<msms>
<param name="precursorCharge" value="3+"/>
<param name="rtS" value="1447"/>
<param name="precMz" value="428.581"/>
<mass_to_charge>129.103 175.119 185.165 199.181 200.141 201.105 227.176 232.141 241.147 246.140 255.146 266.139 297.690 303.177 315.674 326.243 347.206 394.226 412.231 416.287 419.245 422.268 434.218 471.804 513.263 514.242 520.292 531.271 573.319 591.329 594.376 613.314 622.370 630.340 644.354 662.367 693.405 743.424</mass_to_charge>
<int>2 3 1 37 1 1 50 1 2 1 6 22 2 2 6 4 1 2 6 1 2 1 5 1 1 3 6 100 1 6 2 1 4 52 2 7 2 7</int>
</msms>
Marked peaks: 175.119 = y1 +R, 419.245 = y3 +ML, 520.292 = y4 +T, 591.329 = y5 +A, 662.367 = y6 +A, 412.231 = b4, 255.146 = b5(2+) +P, 622.370 = b6 +L, 693.405 = b7 +A, 347.206 = b7(2+), 573.319 = y5-18, 644.354 = y6-18, 246.140 = b5-18(2+), 303.177 = b6-17(2+), 594.376 = a6
Proposed sequence: GRPTPLAATMLR (confidence 0.99)
Modified residues: none; Formula: C55H98N18O15S; Calculated monoisotopic mass: 1282.7180 Da; Cleavages seen: 7 of 11; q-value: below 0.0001; From protein: Helicase HerA-like C-terminal domain-containing protein (Celly_2192, F0RF38); Taxon: Cellulophaga lytica; Residues whose order the peaks leave open: G1-T4, M10-L11
Probable co-eluting peptide: IIVPMAGR [z=2] - 227.176 = b2, 232.141 = y2, 326.243 = b3, 434.218 = y4, 531.271 = y5, 630.340 = y6, 743.424 = y7

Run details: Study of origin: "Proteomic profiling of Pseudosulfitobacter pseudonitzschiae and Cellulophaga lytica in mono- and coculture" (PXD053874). Species listed for the study: Cellulophaga lytica and Pseudosulfitobacter pseudonitzschiae. The sample: material: cells from agar colonies; medium: RMAR agar (1.2% agar). Enzymatic digestion was performed using trypsin. Instrument: Orbitrap Exploris 480, HCD.